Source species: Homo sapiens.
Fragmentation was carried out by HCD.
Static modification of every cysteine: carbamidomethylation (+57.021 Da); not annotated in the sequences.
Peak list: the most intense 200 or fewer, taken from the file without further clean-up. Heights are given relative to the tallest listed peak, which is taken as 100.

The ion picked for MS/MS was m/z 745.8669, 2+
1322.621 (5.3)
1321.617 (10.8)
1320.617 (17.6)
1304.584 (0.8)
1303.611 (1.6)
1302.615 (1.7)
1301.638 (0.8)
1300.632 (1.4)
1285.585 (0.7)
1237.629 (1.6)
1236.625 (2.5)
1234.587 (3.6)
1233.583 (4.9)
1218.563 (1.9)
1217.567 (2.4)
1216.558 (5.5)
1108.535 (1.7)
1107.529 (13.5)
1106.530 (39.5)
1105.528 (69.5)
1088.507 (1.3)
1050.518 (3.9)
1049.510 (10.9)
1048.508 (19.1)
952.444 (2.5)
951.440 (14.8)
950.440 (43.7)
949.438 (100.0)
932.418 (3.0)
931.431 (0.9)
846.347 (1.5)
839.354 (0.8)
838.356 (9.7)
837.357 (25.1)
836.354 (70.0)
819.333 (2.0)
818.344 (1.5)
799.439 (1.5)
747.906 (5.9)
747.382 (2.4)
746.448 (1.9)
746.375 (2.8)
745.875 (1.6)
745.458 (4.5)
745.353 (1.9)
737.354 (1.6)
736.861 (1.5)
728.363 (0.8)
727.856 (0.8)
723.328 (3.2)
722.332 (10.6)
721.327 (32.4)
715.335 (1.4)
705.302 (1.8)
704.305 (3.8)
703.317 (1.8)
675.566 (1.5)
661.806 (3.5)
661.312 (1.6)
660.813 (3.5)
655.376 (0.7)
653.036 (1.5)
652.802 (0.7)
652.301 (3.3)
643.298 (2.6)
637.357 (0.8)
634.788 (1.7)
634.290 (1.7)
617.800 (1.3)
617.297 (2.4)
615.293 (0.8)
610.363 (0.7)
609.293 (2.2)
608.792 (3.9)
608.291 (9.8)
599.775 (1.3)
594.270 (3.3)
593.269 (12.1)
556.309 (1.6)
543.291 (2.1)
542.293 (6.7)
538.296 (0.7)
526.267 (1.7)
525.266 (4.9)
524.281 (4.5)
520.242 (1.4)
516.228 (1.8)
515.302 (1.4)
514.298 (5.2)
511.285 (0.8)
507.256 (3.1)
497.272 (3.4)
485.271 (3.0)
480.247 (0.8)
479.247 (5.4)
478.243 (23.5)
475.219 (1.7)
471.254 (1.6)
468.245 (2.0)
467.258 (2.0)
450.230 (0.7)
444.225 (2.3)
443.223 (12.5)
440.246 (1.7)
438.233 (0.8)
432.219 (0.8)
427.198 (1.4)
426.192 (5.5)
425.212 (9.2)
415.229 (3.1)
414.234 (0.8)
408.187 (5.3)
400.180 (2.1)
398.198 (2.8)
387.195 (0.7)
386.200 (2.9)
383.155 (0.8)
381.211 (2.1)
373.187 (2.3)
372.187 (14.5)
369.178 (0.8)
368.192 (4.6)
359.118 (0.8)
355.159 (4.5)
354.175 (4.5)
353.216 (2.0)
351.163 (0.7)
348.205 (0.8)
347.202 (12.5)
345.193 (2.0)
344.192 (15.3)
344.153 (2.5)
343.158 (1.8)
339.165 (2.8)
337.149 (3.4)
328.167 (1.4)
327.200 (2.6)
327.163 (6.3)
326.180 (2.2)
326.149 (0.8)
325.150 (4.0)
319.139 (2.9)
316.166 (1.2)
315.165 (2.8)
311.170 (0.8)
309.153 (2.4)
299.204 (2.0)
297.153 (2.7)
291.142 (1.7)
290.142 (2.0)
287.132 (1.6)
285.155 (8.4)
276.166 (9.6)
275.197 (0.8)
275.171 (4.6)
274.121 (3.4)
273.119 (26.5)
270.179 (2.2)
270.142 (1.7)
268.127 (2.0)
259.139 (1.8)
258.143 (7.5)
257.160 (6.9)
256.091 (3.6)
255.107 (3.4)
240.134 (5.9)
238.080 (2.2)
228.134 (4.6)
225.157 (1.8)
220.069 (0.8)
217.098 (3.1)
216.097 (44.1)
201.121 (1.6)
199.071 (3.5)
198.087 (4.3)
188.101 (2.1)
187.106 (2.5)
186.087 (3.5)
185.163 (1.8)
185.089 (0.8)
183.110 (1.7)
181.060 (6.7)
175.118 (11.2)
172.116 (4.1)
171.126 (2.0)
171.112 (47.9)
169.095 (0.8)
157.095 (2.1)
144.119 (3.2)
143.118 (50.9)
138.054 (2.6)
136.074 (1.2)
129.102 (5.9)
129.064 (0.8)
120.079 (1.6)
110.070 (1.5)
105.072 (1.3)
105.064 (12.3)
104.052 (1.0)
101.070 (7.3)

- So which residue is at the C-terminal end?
  R = arginine.

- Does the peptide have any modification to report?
  None.

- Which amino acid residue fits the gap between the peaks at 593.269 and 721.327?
  Gap 128.058: glutamine (Q), residue mass 128.059.

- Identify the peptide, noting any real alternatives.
    AVSQGVIDQDMATR, near certain, 99%

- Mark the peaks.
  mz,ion
101.07,imm. Q
104.05,imm. M
129.10,int. GV-CO
143.12,a2
144.12,a2 iso1
157.10,int. GV
169.10,int. VS-H2O
171.11,b2
172.12,b2 iso1
175.12,y1
186.09,int. QG
187.11,int. VS
188.10,int. SQ-CO
198.09,int. SQ-H2O
216.10,int. SQ
240.13,b3-H2O
255.11,int. SQG-H2O
258.14,b3
259.14,y2-NH3
270.18,int. GVI
273.12,int. SQG
274.12,int. SQG iso1
276.17,y2
285.16,int. QGV
297.15,int. VSQ-H2O
315.17,int. VSQ
316.17,int. VSQ iso1
347.20,y3
348.21,y3 iso1
359.12,int. DQD
368.19,b4-H2O
369.18,b4-NH3
372.19,int. VSQG
373.19,int. VSQG iso1
386.20,b4
415.23,a5
425.21,b5-H2O
426.19,b5-NH3
427.20,b5-NH3 iso1
443.22,b5
444.23,b5 iso1
475.22,y8++
478.24,y4
479.25,y4 iso1
480.25,y4 iso2
514.30,a6
515.30,a6 iso1
524.28,b6-H2O
525.27,b6-NH3
526.27,b6-NH3 iso1
542.29,b6
543.29,b6 iso1
593.27,y5
594.27,y5 iso1
608.29,y11-H2O++
608.79,y11-H2O++ iso1
609.29,y11-H2O++ iso2
617.30,y11++
617.80,y11++ iso1
652.30,y12-NH3++
652.80,y12-NH3++ iso1
655.38,b7
660.81,y12++
661.31,y12++ iso1
703.32,y6-H2O
704.31,y6-NH3
721.33,y6
722.33,y6 iso1
736.86,precursor-H2O++
737.35,precursor-NH3++
818.34,y7-H2O
819.33,y7-NH3
836.35,y7
837.36,y7 iso1
838.36,y7 iso2
839.35,y7 iso3
931.43,y8-H2O
932.42,y8-NH3
949.44,y8
950.44,y8 iso1
951.44,y8 iso2
952.44,y8 iso3
1048.51,y9
1049.51,y9 iso1
1050.52,y9 iso2
1088.51,y10-NH3
1105.53,y10
1106.53,y10 iso1
1107.53,y10 iso2
1108.54,y10 iso3
1216.56,y11-NH3
1217.57,y11-NH3 iso1
1218.56,y11-NH3 iso2
1233.58,y11
1234.59,y11 iso1
1302.62,y12-H2O
1303.61,y12-H2O iso1
1320.62,y12
1321.62,y12 iso1
1322.62,y12 iso2

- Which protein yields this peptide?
  Desmoplakin (DSP, P15924), residues 2674 to 2687.